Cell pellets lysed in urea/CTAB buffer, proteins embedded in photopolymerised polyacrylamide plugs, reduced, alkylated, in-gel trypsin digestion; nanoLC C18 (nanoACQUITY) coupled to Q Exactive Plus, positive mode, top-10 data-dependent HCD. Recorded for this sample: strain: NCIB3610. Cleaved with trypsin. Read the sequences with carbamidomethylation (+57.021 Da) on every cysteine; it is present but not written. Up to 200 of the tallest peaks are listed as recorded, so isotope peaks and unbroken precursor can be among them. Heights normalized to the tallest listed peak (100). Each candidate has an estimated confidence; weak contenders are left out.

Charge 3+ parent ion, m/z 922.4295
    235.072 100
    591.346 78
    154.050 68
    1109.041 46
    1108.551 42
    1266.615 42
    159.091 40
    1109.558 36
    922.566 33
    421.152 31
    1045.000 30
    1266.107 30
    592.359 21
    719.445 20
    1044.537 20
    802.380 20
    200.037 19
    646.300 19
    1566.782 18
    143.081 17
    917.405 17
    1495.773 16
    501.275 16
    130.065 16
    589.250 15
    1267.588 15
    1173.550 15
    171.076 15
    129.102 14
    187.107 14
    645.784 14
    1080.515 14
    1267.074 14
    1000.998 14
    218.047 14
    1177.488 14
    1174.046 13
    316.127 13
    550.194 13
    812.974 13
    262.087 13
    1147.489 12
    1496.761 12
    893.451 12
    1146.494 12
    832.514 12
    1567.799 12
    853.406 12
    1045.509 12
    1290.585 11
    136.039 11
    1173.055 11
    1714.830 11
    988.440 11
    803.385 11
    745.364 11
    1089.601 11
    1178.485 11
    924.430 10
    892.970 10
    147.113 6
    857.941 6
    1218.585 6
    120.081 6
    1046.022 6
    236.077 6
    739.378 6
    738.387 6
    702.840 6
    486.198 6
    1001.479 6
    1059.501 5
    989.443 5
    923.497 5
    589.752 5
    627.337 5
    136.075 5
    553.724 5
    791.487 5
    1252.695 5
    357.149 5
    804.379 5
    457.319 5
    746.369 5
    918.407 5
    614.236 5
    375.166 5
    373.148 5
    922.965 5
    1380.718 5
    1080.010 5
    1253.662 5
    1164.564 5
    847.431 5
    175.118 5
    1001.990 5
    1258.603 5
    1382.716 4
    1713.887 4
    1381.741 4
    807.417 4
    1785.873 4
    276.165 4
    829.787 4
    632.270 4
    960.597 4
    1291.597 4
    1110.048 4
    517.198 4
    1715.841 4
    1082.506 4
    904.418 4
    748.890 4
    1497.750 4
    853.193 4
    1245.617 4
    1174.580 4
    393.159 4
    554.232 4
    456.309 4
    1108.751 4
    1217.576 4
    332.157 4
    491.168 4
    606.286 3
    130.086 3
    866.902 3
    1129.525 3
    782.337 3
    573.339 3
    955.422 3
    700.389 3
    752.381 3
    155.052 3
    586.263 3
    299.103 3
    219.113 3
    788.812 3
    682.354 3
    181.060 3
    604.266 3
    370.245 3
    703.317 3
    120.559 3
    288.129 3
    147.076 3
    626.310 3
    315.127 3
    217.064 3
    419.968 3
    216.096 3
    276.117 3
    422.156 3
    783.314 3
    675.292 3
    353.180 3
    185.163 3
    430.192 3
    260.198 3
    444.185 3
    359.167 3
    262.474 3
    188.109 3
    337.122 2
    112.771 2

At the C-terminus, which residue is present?
Lysine [K].

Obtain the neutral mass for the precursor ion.
Using (m/z − 1.00728) × 3, the mass is 2764.267 Da.

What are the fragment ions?
y(1)+ +K (147.113) | y(2)+ +I (260.198) | y(5)+ +PSF (591.346) | y(6)+ +K (719.445) | y(7)+ +L (832.514) | y(8)+ +Q (960.597) | y(10)+ +YE (1252.695) | y(12)+ +DQ (1495.773) | y(14)+ +FA (1713.887) | y(15)++ +A (892.970) | y(17)++ +SE (1000.998) | y(18)++ +S (1044.537) | y(20)++ +GA (1108.551) | y(21)++ +E (1173.055) | y(22)++ +W (1266.107) | b(2)+ +SM[Oxidation] (235.072) | b(3)+ +W (421.152) | b(4)+ +E (550.194) | y(1)-H2O+ (129.102) | y(1)-NH3+ (130.086) | y(5)-H2O+ (573.339) | y(11)-NH3++ (682.354) | y(12)-H2O++ (739.378) | y(21)-NH3++ (1164.564) | b(2)-CH4SO+ (171.076) | b(2)-H2O+ (217.064) | b(4)-CH4SO+ (486.198) | a(3)+ (393.159) | internal GAS (216.096) | internal PSF (332.157) | internal QLK (370.245) | internal WEG (373.148) | internal WEGA (444.185) | immonium F (120.081) | immonium Y (136.075) | immonium W (159.091) | b(2)+ iso1 (236.077) | b(3)+ iso1 (422.156) | y(21)++ iso1 (1173.550) | y(21)++ iso2 (1174.046) | y(22)++ iso1 (1266.615)

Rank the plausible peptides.
SM[Oxidation]WEGASSEAFADQYEQLKPSFIK
Probability: 0.99

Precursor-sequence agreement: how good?
The calculated m/z comes out at 922.4303, for an error of -0.9 ppm.

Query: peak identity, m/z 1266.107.
Peak at m/z 1266.107, assigned y(22)++: the last 22 residues (WEGASSEAFADQYEQLKPSFIK), charge 2+.